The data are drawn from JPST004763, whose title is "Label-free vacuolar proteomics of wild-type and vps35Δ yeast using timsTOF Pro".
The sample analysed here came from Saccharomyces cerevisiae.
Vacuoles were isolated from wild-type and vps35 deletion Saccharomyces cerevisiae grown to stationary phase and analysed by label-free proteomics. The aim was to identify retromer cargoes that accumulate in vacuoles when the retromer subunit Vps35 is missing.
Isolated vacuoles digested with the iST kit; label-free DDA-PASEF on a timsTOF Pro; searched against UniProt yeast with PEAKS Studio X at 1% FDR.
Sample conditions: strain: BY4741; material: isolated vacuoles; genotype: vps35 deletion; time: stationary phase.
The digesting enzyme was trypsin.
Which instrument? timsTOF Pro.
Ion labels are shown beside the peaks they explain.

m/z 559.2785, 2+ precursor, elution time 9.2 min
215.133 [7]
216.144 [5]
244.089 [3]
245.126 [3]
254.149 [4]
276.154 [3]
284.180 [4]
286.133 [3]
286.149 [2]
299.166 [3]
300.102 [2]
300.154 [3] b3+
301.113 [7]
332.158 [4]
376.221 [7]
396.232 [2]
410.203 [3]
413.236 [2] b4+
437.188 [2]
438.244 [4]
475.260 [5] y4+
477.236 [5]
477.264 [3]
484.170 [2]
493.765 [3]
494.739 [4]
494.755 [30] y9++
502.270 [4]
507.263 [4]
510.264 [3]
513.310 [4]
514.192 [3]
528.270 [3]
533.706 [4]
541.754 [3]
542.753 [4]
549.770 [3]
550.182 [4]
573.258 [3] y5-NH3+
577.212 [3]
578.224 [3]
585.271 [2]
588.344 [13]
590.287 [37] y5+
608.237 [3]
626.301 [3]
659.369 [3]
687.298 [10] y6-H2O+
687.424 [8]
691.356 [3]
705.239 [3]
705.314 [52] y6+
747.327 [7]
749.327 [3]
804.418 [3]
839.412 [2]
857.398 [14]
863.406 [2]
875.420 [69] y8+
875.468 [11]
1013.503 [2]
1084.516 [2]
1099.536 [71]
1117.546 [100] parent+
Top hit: ELGIDDGRDK (very high)
Modified residues: none
Molecular formula: C45H76N14O19
Intensity explained: 52%
Cleavages seen: 6 of 9
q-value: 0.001
Protein match: Lon protease homolog, mitochondrial (PIM1, P36775)
Protein positions: 516-525
Organism: Saccharomyces cerevisiae
Residues whose order the peaks leave open: G7-K10